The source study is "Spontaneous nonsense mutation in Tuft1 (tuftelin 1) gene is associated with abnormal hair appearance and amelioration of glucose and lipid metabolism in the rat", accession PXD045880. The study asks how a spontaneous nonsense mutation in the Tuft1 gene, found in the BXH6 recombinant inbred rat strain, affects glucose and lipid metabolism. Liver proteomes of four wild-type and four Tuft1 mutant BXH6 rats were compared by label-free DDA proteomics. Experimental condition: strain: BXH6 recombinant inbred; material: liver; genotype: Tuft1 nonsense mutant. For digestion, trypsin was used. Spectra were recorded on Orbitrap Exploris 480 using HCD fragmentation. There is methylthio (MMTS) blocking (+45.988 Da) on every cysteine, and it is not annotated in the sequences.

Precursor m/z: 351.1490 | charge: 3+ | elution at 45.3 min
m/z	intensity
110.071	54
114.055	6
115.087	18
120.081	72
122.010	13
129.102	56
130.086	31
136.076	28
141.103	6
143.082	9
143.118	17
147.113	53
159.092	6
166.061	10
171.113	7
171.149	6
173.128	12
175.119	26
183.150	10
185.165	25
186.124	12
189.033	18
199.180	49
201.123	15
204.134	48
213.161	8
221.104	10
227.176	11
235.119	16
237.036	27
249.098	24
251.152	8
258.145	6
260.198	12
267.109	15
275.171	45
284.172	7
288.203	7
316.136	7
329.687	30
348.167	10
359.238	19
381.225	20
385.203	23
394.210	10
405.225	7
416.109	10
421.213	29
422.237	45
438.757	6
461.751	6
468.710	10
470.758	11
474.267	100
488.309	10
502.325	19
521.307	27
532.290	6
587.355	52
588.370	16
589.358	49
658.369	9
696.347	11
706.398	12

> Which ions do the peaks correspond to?
110.07 is imm(H), 120.08 is imm(F), 129.10 is y1-H2O, 130.09 is y1-NH3, 147.11 is y1, 186.12 is y2-H2O, 204.13 is y2, 237.04 is a2, 258.15 is y3-NH3, 275.17 is y3, 329.69 is y6++, 385.20 is y7-H2O++, 394.21 is y7++, 422.24 is y4, 468.71 is y8++, 521.31 is y5, 658.37 is y6

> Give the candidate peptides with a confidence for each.
DCEHVFAGK (confidence 0.99)

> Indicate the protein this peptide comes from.
C4b-binding protein alpha chain (C4bpa, Q63514), residues 508 to 516.

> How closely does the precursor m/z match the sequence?
Error -1.1 ppm vs. calculated m/z 351.1494.